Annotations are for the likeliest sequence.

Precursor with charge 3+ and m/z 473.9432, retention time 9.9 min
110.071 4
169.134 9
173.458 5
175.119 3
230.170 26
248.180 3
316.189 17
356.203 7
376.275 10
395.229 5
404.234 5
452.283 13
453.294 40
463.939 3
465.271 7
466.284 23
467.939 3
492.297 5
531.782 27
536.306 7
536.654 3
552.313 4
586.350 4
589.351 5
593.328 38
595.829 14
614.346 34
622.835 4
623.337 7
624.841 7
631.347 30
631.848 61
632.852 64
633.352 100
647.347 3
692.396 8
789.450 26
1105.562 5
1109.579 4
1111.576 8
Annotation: 376.28 = y1 +K[+229.1629] | 536.31 = y2 +C[+57.0215] | 593.33 = y3 +G | 692.40 = y4 +V | 789.45 = y5 +P | 395.23 = y5^2 | 552.31 = y8^2 +SAR | 404.23 = b2 +[+229.1629]-SS | 316.19 = b4^2 +AR | 614.35 = b4-NH3 | 356.20 = b5-NH3^2 | 467.94 = p-H2O^3 | 230.17 = whole tag
Call: [+229.1629]-SSARPVGC[+57.0215]K[+229.1629]
Confidence in the match: 99%
Close rivals: none in contention
PTMs: a TMT 6/10/11-plex tag on the N-terminus, carbamidomethylation on C8 and a TMT 6/10/11-plex tag on K9 | Elemental formula: C54[13C]8H108N16[15N]2O17S | Cleavages seen: 7 of 8 | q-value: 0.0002 | Protein match: Outer dense fiber protein 2 (ODF2, Q5BJF6) | Residues: 73-81 | Taxon: Homo sapiens | Order not fixed by the main ion series: A3-R4

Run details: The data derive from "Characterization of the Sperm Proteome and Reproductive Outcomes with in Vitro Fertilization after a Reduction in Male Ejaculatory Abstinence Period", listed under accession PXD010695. Material from Homo sapiens was analysed. Recorded for this sample: material: sperm from semen; clinical group: normal. The digest was prepared with trypsin. These are HCD spectra acquired on Orbitrap Fusion.